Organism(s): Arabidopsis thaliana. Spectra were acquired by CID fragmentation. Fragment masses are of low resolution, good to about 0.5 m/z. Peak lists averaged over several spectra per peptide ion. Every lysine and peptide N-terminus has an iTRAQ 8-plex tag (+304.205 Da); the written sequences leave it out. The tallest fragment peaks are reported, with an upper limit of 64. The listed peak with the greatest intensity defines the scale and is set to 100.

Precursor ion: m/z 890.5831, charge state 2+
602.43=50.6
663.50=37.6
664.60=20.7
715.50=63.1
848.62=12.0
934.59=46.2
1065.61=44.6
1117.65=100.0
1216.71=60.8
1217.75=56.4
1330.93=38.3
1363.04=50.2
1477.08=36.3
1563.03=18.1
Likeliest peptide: LIALMSAIVLK, 99%
Molecular formula: C69[13C]14H150N18[15N]2O19S
Calculated monoisotopic mass: 1779.1517 Da
Share of listed intensity explained: 84%
Cleavages seen: 6 of 10
Order not shown by the fragments: I2-A3, S6-I8, L10-K11
Ions assigned: 663.50 y3; 934.59 y6; 1065.61 y7; 1363.04 y10; 602.43 b3; 715.50 b4; 1117.65 b8; 1216.71 b9; 664.60 y3 isotope; 1217.75 b9 isotope